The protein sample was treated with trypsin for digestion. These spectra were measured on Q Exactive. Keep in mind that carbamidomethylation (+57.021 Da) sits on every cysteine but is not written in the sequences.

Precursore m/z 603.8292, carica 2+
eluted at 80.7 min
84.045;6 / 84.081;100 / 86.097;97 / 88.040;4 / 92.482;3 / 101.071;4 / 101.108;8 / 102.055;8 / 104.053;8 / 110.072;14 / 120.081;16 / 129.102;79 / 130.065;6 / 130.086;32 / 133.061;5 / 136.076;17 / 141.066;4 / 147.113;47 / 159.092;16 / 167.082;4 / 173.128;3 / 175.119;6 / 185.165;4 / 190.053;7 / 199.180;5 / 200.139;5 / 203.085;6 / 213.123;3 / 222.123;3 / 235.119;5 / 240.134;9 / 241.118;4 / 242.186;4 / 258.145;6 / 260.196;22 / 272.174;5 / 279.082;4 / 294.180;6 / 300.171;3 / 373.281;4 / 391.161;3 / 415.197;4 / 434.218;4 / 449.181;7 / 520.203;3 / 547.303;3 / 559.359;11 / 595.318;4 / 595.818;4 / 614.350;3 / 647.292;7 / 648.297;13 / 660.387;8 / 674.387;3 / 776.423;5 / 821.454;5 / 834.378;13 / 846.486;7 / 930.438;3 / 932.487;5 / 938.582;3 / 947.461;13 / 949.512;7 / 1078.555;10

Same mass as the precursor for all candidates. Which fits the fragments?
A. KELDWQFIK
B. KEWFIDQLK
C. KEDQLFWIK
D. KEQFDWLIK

D, that is, KEQFDWLIK. In terms of matched b and y ions, the counts are 6 for A, 6 for B, 6 for C and 12 for D.

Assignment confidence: firm
Marked peaks: y1 at 147.113; y2 at 260.196; y3 at 373.281; y4 at 559.359; y5 at 674.387; y6 at 821.454; y7 at 949.512; y8 at 1078.555; b2 at 258.145; b5 at 648.297; b6 at 834.378; b7 at 947.461; y1-H2O at 129.102; y1-NH3 at 130.086; y2-H2O at 242.186; y7-NH3 at 932.487; b2-H2O at 240.134; b2-NH3 at 241.118; b7-NH3 at 930.438; a1 at 101.108; prec-NH3^2 at 595.318; WL-CO internal at 272.174; WL internal at 300.171; QFD internal at 391.161; DWL internal at 415.197; FDW internal at 449.181; EQFD internal at 520.203; imm(E-H2O) at 84.045; imm(K-NH3) at 84.081; imm(L/I) at 86.097; imm(D) at 88.040; imm(Q) at 101.071; imm(E) at 102.055; imm(F) at 120.081; imm(W) at 159.092; prec-NH3^2 13C at 595.818